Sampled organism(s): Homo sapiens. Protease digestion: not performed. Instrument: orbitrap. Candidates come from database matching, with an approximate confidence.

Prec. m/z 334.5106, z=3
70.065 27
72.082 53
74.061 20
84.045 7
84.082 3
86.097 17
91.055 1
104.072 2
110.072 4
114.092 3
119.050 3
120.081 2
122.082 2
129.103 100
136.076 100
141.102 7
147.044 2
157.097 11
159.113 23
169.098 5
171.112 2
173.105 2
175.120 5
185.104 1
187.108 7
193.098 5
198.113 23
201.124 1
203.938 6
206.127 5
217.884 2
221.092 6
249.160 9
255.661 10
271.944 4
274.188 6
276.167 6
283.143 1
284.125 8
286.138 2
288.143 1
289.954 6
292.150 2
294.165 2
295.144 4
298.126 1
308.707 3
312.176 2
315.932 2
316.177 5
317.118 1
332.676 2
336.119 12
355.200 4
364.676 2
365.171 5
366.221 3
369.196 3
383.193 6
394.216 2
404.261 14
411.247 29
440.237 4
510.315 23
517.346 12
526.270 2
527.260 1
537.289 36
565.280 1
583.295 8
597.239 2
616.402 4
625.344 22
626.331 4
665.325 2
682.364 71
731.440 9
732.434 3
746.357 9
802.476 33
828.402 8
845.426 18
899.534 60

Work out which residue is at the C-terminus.
Residue: valine (V).

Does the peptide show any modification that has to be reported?
No, there is none to report.

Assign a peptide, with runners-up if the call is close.
GVYGDVHRV - 0.99

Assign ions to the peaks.
129.103: a2 | 136.076: immonium Y | 682.364: y6 | 72.082: immonium V | 411.247: y3 | 510.315: y4 | 625.344: y5 | 845.426: y7 | 336.119: int. YGD | 157.097: b2 | 255.661: y4²⁺ | 828.402: y7-NH3 | 221.092: int. YG | 274.188: y2 | 193.098: int. YG-CO | 206.127: y3²⁺ | 110.072: immonium H | 332.676: y6-H2O²⁺ | 394.216: y3-NH3 | 364.676: b7²⁺

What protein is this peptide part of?
Polypyrimidine tract-binding protein 3 (PTBP3, O95758), residues 380 to 388.